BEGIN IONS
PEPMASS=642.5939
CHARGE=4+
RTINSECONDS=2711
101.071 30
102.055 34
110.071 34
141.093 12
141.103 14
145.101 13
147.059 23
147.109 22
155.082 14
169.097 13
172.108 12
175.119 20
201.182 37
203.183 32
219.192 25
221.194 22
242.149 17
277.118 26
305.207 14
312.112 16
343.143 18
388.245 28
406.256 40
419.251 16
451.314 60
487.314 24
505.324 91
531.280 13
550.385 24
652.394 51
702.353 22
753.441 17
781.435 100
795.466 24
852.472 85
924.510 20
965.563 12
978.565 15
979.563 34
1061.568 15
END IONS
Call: [+304.2054]-TVFEALQAPAC[+71.0371]HENMVK[+304.2054]
ID confidence: leaning
Matched peaks:
- imm Q, 101.071
- imm E, 102.055
- imm H, 110.071
- internal AP-CO, 141.103
- internal AP, 169.097
- internal LQ, 242.149
- internal FE, 277.118
- internal C[+71.0371]H, 312.112
- internal PAC[+71.0371], 343.143
- b1, 406.256
- y1, 451.314
- b2-H2O, 487.314
- b2, 505.324
- y6^2, 531.280
- y2, 550.385
- b3, 652.394
- y9^2, 702.353
- a4, 753.441
- b4, 781.435
- y4, 795.466
- b5, 852.472
- y5, 924.510
- b6, 965.563
- y6, 1061.568

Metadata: Taxonomy: Capra hircus. The sample: strain: Anhui white goat; material: ovary; itraq mix: prepubertal and pubertal ovaries. Protein cleavage by trypsin. Note that the instrument was Q Exactive HF.